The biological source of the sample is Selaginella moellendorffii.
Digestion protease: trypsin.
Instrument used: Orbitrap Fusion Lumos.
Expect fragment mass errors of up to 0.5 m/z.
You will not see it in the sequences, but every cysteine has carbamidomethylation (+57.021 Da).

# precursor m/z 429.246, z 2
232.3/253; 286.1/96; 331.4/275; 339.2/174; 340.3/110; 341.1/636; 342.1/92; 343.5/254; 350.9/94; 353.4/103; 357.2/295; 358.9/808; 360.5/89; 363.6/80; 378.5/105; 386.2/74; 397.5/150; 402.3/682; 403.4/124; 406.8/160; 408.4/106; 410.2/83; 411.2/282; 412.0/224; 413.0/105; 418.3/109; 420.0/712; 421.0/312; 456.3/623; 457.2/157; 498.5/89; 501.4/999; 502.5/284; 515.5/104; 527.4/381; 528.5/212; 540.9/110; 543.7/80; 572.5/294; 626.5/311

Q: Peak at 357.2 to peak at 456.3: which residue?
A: The interval measures 99.1 and matches valine (V), residue mass 99.1.

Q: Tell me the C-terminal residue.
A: Arginine, i.e. R.

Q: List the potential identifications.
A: GDLAVAVGR - very high

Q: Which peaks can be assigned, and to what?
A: 501.4 y5, 420.0 precursor-H2O^2, 402.3 y4, 456.3 b5, 527.4 b6, 626.5 b7, 357.2 b4, 572.5 y6, 502.5 y5+i, 331.4 y3, 343.5 y7^2, 232.3 y2, 339.2 b4-H2O, 457.2 b5+i, 403.4 y4+i, 286.1 b3